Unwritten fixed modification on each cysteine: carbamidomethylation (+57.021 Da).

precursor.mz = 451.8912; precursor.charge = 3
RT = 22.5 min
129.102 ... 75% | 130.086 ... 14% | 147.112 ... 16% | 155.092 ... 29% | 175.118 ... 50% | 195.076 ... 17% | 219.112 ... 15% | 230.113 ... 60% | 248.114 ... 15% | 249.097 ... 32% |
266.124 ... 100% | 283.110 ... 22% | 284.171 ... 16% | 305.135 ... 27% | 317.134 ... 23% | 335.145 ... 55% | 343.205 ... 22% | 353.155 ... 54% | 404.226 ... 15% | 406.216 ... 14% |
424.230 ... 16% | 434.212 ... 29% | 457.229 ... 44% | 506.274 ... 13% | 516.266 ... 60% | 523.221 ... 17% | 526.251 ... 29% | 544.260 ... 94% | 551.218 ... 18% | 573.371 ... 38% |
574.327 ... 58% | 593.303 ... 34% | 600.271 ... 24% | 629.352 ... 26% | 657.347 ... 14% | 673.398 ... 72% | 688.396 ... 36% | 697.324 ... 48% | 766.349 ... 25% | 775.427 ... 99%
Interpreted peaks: 147.112 y1 | 284.171 y2 | 600.271 y5 | 697.324 y6 | 457.229 b3 | 544.260 b4 | 657.347 b5 | 129.102 y1-18 | 130.086 y1-17 | 526.251 b4-18 | 516.266 a4 | 629.352 a5 | 551.218 PSDNH internal
Proposed sequence: RWNSLPSDNHK, 99%
PTMs: none
Calculated mass: 1352.6585 Da
Bonds covered: 6 of 10
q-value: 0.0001
Organism: Mus musculus
Observed mass: 1352.652 Da

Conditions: Source species: Mus musculus. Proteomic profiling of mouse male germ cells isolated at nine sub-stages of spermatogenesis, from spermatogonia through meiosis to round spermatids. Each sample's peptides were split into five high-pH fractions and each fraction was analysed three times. The sample: material: male germ cells; fraction: fraction 3. Digestion protease: trypsin. The instrument in this experiment was Q Exactive HF; ions were fragmented by HCD.